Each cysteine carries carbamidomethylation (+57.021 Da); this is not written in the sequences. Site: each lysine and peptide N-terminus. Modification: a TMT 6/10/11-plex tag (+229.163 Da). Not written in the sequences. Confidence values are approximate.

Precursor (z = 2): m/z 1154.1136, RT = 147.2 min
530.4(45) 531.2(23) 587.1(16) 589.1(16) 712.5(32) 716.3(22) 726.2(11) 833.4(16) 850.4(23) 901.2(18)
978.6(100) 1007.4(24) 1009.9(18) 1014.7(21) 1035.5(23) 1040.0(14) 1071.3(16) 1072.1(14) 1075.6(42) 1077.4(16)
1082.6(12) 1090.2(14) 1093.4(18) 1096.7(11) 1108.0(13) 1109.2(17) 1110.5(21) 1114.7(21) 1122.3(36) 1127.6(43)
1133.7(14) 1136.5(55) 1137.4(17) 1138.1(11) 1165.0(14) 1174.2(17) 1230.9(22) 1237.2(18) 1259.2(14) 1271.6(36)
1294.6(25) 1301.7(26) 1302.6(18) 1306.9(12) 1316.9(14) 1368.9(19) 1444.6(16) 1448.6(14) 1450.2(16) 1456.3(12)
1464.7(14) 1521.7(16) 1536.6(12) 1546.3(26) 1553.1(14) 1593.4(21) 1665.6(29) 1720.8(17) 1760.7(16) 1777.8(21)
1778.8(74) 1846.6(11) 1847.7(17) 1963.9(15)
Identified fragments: 530.4 -> y(3), 587.1 -> b(3), 716.3 -> b(4), 1014.7 -> b(8), 1301.7 -> b(11), 1302.6 -> b(11) isotope, 1448.6 -> b(12), 1720.8 -> y(15), 1777.8 -> b(15)
Interpretation: DLEEAGGLGTEFSELPGK - 90%
PTMs: only the fixed ones
Chemical formula: C96[13C]8H165N21[15N]2O35
Calculated monoisotopic mass: 2306.2048 Da
Precursor error: +3.4 ppm
Bonds covered: 6 of 17
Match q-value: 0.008
Observed mass: 2306.213 Da
Stretches of unproven order: D1-E3, A5-L8, G9-E11, S13-L15, P16-K18

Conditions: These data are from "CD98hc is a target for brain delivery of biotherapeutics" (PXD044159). Source species: Homo sapiens. Digestion was done with trypsin. These are CID spectra acquired on Orbitrap Fusion. Fragment m/z values are accurate only to about 0.5.